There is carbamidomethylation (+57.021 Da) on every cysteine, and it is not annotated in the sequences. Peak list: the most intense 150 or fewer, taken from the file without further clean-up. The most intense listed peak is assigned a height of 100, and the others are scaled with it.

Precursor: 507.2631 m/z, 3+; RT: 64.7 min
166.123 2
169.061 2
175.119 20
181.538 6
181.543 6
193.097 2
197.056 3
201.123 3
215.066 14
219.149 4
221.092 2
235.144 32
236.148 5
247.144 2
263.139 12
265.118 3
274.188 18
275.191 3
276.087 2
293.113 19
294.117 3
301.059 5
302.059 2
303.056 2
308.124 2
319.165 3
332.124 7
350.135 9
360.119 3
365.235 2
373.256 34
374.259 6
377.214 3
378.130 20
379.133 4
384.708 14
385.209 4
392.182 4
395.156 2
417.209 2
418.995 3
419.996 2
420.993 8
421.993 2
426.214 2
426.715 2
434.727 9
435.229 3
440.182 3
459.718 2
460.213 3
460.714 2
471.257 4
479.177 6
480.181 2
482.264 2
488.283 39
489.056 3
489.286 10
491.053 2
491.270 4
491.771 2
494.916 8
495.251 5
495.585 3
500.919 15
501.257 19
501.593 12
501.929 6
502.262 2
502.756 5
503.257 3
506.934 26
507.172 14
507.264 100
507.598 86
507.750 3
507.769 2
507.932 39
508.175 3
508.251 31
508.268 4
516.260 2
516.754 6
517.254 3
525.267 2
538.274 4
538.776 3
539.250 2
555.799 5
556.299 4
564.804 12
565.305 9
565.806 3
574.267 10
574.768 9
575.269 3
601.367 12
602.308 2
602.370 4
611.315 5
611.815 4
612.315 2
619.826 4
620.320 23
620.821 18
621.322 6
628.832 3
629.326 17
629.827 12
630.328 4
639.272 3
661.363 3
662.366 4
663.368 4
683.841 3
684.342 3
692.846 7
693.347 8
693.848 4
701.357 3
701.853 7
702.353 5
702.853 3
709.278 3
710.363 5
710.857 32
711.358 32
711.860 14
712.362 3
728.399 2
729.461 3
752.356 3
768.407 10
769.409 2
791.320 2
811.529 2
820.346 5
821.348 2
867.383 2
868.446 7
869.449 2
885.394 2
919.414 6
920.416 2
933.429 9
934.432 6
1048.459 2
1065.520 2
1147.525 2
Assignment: VYEFLDKLDVVR plus an aluminium ion in place of three protons (+23.958 Da), site not determined
P(correct): 90%
From protein: 26S proteasome non-ATPase regulatory subunit 3 (PSMD3, O43242); Location: 217-228
Fragment assignments:
175.119 → y1
235.144 → a2
236.148 → a2 iso1
263.139 → b2
265.118 → int(YE-28)
274.188 → y2
275.191 → y2 iso1
293.113 → int(YE)
294.117 → int(YE) iso1
365.235 → y6(2+)
373.256 → y3
374.259 → y3 iso1
392.182 → b3
426.214 → y7-17(2+)
434.727 → y7(2+)
435.229 → y7(2+) iso1
440.182 → int(YEF)
460.213 → b7(2+)
460.714 → b7(2+) iso1
471.257 → y4-17
482.264 → y8-18(2+)
488.283 → y4
489.286 → y4 iso1
491.270 → y8(2+)
491.771 → y8(2+) iso1
501.257 → parent-18(3+)
501.593 → parent-18(3+) iso1
501.929 → parent-18(3+) iso2
502.262 → parent-18(3+) iso3
507.264 → parent(3+)
507.598 → parent(3+) iso1
507.932 → parent(3+) iso2
508.268 → parent(3+) iso3
516.754 → b8(2+)
517.254 → b8(2+) iso1
539.250 → b4
555.799 → y9-18(2+)
556.299 → y9-18(2+) iso1
564.804 → y9(2+)
565.305 → y9(2+) iso1
565.806 → y9(2+) iso2
574.267 → b9(2+)
574.768 → b9(2+) iso1
575.269 → b9(2+) iso2
601.367 → y5
602.370 → y5 iso1
620.320 → y10-18(2+)
620.821 → y10-18(2+) iso1
621.322 → y10-18(2+) iso2
629.326 → y10(2+)
629.827 → y10(2+) iso1
630.328 → y10(2+) iso2
701.853 → y11-18(2+)
702.353 → y11-18(2+) iso1
702.853 → y11-18(2+) iso2
710.857 → y11(2+)
711.358 → y11(2+) iso1
711.860 → y11(2+) iso2
712.362 → y11(2+) iso3
729.461 → y6
791.320 → b6
868.446 → y7
869.449 → y7 iso1
919.414 → b7
920.416 → b7 iso1
1147.525 → b9

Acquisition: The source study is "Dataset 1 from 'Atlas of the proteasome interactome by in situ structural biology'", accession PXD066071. The sample originates from Homo sapiens. Experimental condition: treatment: in situ SDA crosslinking with UV; fraction: SEC fraction 10. The peptides result from digestion with trypsin. Instrument used: Orbitrap Eclipse.